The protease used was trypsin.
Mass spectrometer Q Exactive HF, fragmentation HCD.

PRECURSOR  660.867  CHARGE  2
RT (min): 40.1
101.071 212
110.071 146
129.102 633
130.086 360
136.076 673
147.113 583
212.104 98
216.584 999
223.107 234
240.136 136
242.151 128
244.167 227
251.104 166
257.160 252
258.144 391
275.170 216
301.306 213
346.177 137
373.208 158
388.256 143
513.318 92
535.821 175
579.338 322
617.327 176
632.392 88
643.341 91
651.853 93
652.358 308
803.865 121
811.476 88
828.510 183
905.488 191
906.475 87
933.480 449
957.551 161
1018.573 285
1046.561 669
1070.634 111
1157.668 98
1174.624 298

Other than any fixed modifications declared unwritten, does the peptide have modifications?
No modification to report.

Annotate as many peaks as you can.
y1 +K (147.11) | y2 +Q (275.17) | y3 +L (388.26) | y7 (828.51) | y8 +E (957.55) | y9 +L (1070.63) | y9++ (535.82) | y10 +S (1157.67) | y10++ (579.34) | b2 +YS (251.10) | b8 (933.48) | b9 +L (1046.56) | b10 +Q (1174.62) | y1-H2O (129.10) | y1-NH3 (130.09) | y2-H2O (257.16) | y2-NH3 (258.14) | y7-NH3 (811.48) | b3-H2O (346.18) | a2 (223.11) | a8 (905.49) | a9 (1018.57) | parent-NH3++ (652.36) | internal LQ (242.15) | Imm-Q (101.07) | Imm-Y (136.08)

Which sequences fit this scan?
* YSLEQRGVLQK, very strong

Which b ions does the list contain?
b2, b8, b9 and b10.

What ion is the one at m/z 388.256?
For m/z 388.256, the assignment is y3: the last 3 residues (LQK), charge 1+.

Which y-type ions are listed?
y1, y2, y3, y7, y8, y9 and y10.